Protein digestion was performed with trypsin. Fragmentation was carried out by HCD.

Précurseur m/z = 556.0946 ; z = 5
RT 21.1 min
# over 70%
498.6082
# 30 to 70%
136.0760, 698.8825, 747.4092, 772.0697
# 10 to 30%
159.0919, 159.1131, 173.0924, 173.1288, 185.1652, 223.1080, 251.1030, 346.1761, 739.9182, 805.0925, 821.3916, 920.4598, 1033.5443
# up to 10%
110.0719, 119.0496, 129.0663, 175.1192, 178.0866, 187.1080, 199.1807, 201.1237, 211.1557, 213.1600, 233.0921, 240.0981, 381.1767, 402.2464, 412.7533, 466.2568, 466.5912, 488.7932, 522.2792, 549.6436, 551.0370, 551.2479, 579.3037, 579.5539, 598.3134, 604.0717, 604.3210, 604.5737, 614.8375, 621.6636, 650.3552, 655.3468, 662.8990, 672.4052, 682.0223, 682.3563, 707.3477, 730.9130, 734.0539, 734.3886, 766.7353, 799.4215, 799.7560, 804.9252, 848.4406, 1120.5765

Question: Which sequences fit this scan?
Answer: YSLVNRPPGPSDPPADHAVRPLHGAR [very strong, 99%]

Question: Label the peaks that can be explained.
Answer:
175.1192	y1
488.7932	y9^2
614.8375	y11^2
650.3552	y12^2
698.8825	y13^2
466.2568	y13^3
747.4092	y14^2
498.6082	y14^3
804.9252	y15^2
848.4406	y16^2
598.3134	y17^3
682.0223	y20^3
734.0539	y21^3
772.0697	y22^3
805.0925	y23^3
251.1030	b2
233.0921	b2-18
346.1761	b3-18
223.1080	a2
129.0663	internal GA
173.1288	internal SL-28
185.1652	internal LV-28
201.1237	internal SL
213.1600	internal LV
381.1767	internal DPPA
551.2479	internal PPGPSD
110.0719	imm H
136.0760	imm Y
466.5912	y13^3 13C
682.3563	y20^3 13C
734.3886	y21^3 13C

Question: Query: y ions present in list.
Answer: y1, y9, y11, y12, y13, y14, y15, y16, y17, y20, y21, y22 and y23.

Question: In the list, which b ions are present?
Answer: b2.